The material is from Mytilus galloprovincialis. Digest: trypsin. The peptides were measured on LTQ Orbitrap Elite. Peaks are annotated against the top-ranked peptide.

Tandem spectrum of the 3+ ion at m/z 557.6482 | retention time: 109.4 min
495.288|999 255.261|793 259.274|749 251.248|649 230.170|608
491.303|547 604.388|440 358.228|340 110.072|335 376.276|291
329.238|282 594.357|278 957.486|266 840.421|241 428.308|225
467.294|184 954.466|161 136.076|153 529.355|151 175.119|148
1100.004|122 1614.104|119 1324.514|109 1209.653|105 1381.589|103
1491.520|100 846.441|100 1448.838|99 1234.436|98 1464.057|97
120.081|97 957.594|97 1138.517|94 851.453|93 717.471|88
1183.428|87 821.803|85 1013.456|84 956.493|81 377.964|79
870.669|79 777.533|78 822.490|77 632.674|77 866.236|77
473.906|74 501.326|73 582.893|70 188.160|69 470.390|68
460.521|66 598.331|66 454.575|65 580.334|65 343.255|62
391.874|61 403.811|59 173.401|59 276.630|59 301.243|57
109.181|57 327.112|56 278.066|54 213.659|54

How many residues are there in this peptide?
The peptide has 10 residues.

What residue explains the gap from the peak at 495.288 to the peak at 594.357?
Gap of 99.069 observed, consistent with residue mass 99.068 for valine (V).

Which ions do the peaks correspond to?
[(376.276, "y1 +K(tmt)"), (491.303, "y2 +D"), (604.388, "y3 +L"), (717.471, "y4 +L"), (358.228, "b1 +(tmt)-Q"), (495.288, "b2 +H"), (594.357, "b3 +V"), (840.421, "b5 +MD"), (954.466, "b6 +N"), (467.294, "a2"), (110.072, "imm H"), (230.170, "whole tag")]

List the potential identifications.
1) (tmt)-QHVMDNLLDK(tmt) 99%

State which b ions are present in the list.
b1, b2, b3, b5 and b6.

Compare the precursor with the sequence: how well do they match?
Calculated m/z: 557.6482; error: 0.0 ppm.

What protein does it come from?
Nesprin-1 (MGAL_10B088968, A0A8B6F2T3), residues 864 to 873.

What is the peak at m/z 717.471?
m/z 717.471: y4, the last 4 residues (LLDK), charge 1+.